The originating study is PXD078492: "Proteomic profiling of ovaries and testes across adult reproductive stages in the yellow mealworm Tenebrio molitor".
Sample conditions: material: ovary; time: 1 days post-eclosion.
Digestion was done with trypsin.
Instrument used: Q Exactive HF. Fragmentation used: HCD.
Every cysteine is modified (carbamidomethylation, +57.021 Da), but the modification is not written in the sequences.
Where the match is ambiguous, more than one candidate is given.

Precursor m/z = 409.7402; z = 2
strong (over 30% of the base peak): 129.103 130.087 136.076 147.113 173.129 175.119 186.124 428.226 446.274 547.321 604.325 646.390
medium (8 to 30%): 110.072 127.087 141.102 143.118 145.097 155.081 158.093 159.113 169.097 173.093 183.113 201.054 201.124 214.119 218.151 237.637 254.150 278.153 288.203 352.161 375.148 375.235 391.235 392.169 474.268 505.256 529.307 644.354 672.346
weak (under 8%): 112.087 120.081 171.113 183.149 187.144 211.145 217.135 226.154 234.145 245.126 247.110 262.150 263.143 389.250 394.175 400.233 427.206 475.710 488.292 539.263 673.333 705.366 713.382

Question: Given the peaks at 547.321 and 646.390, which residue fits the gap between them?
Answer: That is a gap of 99.069, so it matches valine (V) (residue mass 99.068).

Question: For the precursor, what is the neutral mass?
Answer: 817.466 Da, found by subtracting 1.00728 from the m/z and multiplying the difference by 2.

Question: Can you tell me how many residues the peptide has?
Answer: Number of residues: 8.

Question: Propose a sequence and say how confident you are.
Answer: ATVTALSR, near certain, 99%

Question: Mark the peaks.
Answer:
imm. R-NH3: 112.087
a2: 145.097
b2-H2O: 155.081
y1-NH3: 158.093
b2: 173.093
y1: 175.119
y2-NH3: 245.126
b3-H2O: 254.150
y2: 262.150
y3: 375.235
y4: 446.274
y5-H2O: 529.307
y5: 547.321
y6: 646.390

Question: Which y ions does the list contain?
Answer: y1, y2, y3, y4, y5 and y6.

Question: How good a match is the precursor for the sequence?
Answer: The m/z calculates to 409.7402, so the error is +0.1 ppm.

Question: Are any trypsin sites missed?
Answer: No missed sites.